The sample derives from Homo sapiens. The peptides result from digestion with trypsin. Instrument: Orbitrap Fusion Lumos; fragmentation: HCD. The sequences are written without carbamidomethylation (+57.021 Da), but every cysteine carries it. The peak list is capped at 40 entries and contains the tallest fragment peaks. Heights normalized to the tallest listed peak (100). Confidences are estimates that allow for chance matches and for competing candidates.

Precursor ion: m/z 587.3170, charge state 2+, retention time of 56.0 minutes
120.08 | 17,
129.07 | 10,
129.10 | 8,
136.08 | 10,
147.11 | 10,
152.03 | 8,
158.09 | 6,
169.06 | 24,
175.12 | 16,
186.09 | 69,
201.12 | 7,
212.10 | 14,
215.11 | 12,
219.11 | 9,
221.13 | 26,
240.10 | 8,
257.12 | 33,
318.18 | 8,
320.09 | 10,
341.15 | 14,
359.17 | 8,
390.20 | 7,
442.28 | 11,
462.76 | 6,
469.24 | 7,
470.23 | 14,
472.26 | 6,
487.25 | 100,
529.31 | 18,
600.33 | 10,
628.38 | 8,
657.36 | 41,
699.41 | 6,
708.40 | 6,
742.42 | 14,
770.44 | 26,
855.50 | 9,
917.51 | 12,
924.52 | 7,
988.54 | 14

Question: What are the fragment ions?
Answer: 147.11 [y1 +K], 390.20 [y3 +NE], 487.25 [y4 +P], 600.33 [y5 +L], 657.36 [y6 +G], 770.44 [y7 +I], 917.51 [y8 +F], 988.54 [y9 +A], 186.09 [b2 +GQ], 257.12 [b3 +A], 129.10 [y1-H2O], 469.24 [y4-H2O], 470.23 [y4-NH3], 169.06 [b2-NH3], 240.10 [b3-NH3], 158.09 [a2], 212.10 [int(PN)], 219.11 [int(AF)], 318.18 [int(FIG)], 341.15 [int(PNE)], 120.08 [immonium F]

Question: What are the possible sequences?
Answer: GQAFIGLPNEK
Posterior probability: 99%
Not ruled out: none

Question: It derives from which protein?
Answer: RNA-binding region-containing protein 3 (RNPC3, Q96LT9), residues 467 to 477.

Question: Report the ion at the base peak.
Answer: m/z 487.25 = y4; the last 4 residues (PNEK), charge 1+.

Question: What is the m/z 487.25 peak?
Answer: m/z 487.25 is due to y4, that is, the last 4 residues (PNEK), charge 1+.

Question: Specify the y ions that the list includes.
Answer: y1, y3, y4, y5, y6, y7, y8 and y9.